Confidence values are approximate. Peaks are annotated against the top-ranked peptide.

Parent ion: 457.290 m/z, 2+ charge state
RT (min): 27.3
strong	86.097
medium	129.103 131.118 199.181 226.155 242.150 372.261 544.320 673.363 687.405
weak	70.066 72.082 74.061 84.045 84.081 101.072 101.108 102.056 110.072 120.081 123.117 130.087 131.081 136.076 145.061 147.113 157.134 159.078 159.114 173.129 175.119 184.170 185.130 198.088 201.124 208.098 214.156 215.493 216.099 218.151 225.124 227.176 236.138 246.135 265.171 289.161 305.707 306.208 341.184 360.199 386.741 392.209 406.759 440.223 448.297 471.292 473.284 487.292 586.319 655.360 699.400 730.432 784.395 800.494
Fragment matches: immonium P (70.066), immonium V (72.082), immonium T (74.061), immonium K-NH3 (84.081), immonium L/I (86.097), immonium K (101.108), y1-H2O (129.103), y1-NH3 (130.087), y1 (147.113), a2 (199.181), b2 (227.176), int DPK (341.184), y3 (372.261), y4 (487.292), y6 (687.405), y7 (800.494)
Proposed peptide: LLTVDPKK - 98%
Modified residues: none
Chemical formula: C42H76N10O12
Matched intensity: 45%
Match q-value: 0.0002
Protein: Possible CDPK (CDPK, D8LP07)
Measured neutral mass: 912.565 Da
Residues the ladder does not order: T3-V4, P6-K7
Likely interfering peptide: LQEALANR [z=2] - y1 (175.119), b2 (242.150), y2 (289.161), y3 (360.199), y4 (473.284), y5 (544.320), y6 (673.363)

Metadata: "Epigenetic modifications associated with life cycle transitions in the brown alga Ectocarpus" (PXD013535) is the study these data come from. The sample was obtained from Ectocarpus siliculosus. The protease here was trypsin. Which instrument and fragmentation? Q Exactive HF-X and HCD.